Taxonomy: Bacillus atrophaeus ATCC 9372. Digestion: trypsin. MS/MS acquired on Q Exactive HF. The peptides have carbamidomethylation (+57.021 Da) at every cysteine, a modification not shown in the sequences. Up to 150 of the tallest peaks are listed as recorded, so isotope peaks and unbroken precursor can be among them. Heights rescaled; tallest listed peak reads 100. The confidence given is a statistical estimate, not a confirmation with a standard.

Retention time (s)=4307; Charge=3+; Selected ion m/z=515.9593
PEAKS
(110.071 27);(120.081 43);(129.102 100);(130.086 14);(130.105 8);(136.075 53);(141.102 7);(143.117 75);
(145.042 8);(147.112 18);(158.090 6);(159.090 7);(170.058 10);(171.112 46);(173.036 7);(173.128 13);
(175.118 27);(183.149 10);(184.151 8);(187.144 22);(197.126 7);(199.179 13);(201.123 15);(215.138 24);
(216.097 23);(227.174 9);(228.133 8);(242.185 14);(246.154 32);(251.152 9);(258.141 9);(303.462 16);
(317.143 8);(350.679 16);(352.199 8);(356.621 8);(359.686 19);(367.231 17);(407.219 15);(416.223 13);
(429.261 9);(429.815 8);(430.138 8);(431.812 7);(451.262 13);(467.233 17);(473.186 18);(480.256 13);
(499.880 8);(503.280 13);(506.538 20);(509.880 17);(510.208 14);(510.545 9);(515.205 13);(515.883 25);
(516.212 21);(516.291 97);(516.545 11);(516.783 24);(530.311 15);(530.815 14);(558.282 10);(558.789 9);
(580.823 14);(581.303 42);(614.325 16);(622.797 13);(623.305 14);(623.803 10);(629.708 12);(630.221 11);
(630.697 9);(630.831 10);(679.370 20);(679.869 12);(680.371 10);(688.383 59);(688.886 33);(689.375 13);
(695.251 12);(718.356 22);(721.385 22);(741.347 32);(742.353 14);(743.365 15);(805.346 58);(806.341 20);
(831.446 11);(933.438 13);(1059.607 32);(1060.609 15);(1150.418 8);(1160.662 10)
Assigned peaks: 120.081 is immonium F, 129.102 is y1-H2O, 130.086 is y1-NH3, 130.105 is y1-H2O iso1, 143.117 is a2, 147.112 is y1, 171.112 is b2, 228.133 is GLG internal, 258.141 is y2-H2O, 317.143 is TNT internal, 503.280 is y5, 530.311 is y10++, 530.815 is y10++ iso1, 679.370 is b7-H2O, 680.371 is b7-H2O iso1, 688.383 is y13++, 688.886 is y13++ iso1, 721.385 is y7, 1059.607 is y10, 1060.609 is y10 iso1, 1160.662 is y11
Candidate: AVTNTPIKFAGLGEK [0.90]
Molecular formula: C70H116N18O21; Theoretical neutral mass: 1544.8562 Da; Share of listed intensity explained: 32%; Cleavages seen: 6 of 14; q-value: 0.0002; Organism: Bacillus atrophaeus; Order not fixed by the main ion series: A1-V2, T3-N4, P6-K8, F9-A10, G11-E14